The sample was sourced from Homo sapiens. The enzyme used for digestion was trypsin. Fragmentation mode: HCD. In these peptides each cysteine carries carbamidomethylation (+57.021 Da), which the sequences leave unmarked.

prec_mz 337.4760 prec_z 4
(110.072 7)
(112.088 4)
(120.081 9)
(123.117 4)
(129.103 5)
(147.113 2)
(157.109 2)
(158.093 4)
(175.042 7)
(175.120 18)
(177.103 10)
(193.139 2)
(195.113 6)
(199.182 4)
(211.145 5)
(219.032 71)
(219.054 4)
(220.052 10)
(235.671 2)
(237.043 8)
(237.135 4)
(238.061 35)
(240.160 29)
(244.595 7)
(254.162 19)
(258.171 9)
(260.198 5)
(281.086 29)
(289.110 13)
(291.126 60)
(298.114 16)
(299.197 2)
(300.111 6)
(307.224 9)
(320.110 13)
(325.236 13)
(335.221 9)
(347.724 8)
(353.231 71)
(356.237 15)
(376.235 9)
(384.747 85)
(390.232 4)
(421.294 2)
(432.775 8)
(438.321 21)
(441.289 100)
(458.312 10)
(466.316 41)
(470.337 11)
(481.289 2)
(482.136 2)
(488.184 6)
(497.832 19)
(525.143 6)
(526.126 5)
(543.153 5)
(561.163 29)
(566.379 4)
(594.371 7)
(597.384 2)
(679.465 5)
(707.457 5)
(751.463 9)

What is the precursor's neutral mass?
From (m/z − 1.00728) × 4 we get 1345.875 Da.

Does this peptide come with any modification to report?
The answer is no.

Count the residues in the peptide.
Residue count: 12.

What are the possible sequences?
RPVLLGPRGLLR
Probability correct: 99%
Competing matches: none close

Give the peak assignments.
112.09 [R-NH3 immonium]; 157.11 [y(1)-H2O]; 158.09 [y(1)-NH3]; 175.12 [y(1)]; 237.14 [b(2)-NH3]; 254.16 [b(2)]; 299.20 [y(5)-NH3²⁺]; 325.24 [a(3)]; 335.22 [b(3)-H2O]; 347.72 [y(6)-NH3²⁺]; 353.23 [b(3)]; 356.24 [y(6)²⁺]; 376.24 [y(7)-NH3²⁺]; 384.75 [y(7)²⁺]; 432.78 [y(8)-NH3²⁺]; 438.32 [a(4)]; 441.29 [y(8)²⁺]; 458.31 [y(4)]; 466.32 [b(4)]; 497.83 [y(9)²⁺]; 597.38 [y(5)-NH3]; 751.46 [y(7)-NH3]

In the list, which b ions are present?
b2, b3 and b4.